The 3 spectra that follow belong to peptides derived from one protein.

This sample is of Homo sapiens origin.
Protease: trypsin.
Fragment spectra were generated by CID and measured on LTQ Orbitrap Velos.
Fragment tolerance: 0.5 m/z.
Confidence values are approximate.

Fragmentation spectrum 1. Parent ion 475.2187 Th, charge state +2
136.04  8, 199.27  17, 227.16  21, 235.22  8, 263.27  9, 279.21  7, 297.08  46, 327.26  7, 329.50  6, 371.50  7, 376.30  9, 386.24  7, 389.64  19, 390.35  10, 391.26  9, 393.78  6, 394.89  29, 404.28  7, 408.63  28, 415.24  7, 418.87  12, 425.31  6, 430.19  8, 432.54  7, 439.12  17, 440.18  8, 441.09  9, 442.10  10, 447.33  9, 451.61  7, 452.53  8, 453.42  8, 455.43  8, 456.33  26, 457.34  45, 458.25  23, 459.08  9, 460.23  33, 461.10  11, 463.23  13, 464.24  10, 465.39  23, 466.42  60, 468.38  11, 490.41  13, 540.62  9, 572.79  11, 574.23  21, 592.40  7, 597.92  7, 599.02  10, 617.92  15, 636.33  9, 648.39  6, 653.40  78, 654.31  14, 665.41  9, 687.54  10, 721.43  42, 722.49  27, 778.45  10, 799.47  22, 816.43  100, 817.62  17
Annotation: 297.08 y2; 460.23 y3; 574.23 y4; 263.27 b2; 376.30 b3; 490.41 b4; 653.40 b5; 816.43 b6; 279.21 y2-H2O; 636.33 b5-NH3; 799.47 b6-NH3; 235.22 a2; 466.42 precursor-H2O++; 136.04 immonium Y; 461.10 y3 13C; 654.31 b5 13C; 817.62 b6 13C
Top hit: VYINYYD, probability 98%

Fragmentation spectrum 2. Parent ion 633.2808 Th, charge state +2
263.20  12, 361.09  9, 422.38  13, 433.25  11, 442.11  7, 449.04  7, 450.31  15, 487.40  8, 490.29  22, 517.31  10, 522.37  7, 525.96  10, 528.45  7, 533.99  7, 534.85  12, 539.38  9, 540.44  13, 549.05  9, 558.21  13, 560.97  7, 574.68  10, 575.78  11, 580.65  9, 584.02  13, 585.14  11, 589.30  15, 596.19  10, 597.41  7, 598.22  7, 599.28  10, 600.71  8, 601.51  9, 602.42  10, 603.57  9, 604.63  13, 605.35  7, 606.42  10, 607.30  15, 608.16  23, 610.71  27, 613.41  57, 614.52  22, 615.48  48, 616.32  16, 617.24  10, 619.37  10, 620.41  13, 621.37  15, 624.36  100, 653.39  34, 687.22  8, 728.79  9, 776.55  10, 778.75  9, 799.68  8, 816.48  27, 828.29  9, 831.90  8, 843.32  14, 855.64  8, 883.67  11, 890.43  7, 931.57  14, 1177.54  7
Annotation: 450.31 y4; 613.41 y5; 776.55 y6; 890.43 y7; 263.20 b2; 490.29 b4; 653.39 b5; 816.48 b6; 931.57 b7; 433.25 y4-NH3; 596.19 y5-NH3; 624.36 precursor-H2O++; 614.52 y5 13C
Top hit: VYINYYDMNA, probability 99%

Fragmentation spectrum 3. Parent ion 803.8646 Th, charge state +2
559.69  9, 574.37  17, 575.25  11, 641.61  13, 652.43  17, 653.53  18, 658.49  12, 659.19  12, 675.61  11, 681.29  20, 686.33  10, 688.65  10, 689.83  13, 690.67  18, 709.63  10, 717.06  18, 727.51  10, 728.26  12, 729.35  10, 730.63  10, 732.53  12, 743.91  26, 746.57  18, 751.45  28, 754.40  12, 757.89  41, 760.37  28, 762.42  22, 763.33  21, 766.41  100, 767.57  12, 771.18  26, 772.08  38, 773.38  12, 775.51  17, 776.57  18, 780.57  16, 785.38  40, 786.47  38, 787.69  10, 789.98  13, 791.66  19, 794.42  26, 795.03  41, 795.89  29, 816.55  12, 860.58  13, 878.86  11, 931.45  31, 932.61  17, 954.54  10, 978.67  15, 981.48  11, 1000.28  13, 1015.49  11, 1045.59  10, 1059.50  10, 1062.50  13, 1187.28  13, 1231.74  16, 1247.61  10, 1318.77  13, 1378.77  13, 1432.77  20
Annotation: 791.66 y8; 954.54 y9; 1231.74 y11; 653.53 b5; 816.55 b6; 931.45 b7; 1062.50 b8; 1247.61 b10; 1318.77 b11; 1432.77 b12; 1045.59 b8-NH3; 795.03 precursor-H2O++; 932.61 b7 13C
Top hit: VYINYYDMNAANVG, probability 99%

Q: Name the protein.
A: Macrophage migration inhibitory factor (MIF, P14174).

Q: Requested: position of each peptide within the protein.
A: VYINYYD (95-101), VYINYYDMNA (95-104), VYINYYDMNAANVG (95-108).

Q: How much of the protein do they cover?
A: 12% coverage, from 14 of 115 residues.